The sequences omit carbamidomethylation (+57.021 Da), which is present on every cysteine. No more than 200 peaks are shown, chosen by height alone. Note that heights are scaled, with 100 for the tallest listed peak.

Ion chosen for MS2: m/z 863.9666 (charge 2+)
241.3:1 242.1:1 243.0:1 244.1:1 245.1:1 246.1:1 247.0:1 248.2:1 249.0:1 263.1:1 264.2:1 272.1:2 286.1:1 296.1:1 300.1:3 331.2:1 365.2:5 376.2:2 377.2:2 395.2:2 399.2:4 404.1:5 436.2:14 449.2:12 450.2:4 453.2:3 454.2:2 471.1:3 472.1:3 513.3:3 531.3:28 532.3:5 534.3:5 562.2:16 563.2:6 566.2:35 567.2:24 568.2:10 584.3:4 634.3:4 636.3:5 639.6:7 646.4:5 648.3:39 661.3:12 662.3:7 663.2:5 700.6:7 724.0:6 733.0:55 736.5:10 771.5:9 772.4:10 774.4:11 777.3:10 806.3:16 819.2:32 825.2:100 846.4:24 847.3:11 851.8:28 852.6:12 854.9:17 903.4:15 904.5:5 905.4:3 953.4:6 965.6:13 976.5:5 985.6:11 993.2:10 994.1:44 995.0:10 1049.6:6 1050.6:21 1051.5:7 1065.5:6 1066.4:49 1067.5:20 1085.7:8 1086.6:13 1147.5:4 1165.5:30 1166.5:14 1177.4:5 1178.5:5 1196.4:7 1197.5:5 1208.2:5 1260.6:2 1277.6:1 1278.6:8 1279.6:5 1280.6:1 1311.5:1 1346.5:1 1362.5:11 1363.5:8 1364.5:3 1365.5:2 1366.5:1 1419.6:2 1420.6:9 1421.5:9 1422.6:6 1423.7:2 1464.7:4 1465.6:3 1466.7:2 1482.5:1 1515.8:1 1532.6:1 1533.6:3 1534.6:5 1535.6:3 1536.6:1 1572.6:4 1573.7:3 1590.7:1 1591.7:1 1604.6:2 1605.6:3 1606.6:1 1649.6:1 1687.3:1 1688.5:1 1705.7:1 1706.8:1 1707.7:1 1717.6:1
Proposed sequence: YVWLVYEQDR[Label:13C(6)15N(4)]PLK[Label:13C(6)15N(2)]
Match confidence: firm, 99%
Mods: a heavy SILAC label on R10 and a heavy SILAC label on K13
Calculated mass: 1725.9209 Da
Error: -1.3 ppm
Bonds covered: 10 of 12
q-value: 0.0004
Protein: Phosphatidylethanolamine-binding protein 1 (PEBP1, P30086)
Location: 120-132
Ions assigned: 365.2 y3, 449.2 b3, 450.2 b3 iso1, 513.3 y4-H2O, 531.3 y4, 532.3 y4 iso1, 534.3 a4, 562.2 b4, 563.2 b4 iso1, 646.4 y5, 661.3 b5, 733.0 y11++, 774.4 y6, 806.3 b6-H2O, 854.9 p-H2O++, 903.4 y7, 904.5 y7 iso1, 953.4 b7, 1049.6 y8-NH3, 1066.4 y8, 1067.5 y8 iso1, 1147.5 y9-H2O, 1165.5 y9, 1166.5 y9 iso1, 1178.5 b9-H2O, 1196.4 b9, 1197.5 b9 iso1, 1278.6 y10, 1279.6 y10 iso1, 1362.5 b10, 1363.5 b10 iso1, 1464.7 y11, 1465.6 y11 iso1, 1572.6 b12, 1573.7 b12 iso1

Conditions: The sample material stems from Homo sapiens. Recorded for this sample: strain: 293T; material: cell lysate; extract: streptavidin affinity purification. Proteolysis: trypsin. Mass spectrometer: LTQ Orbitrap Velos. MS2 resolution: low (0.5 m/z tolerance).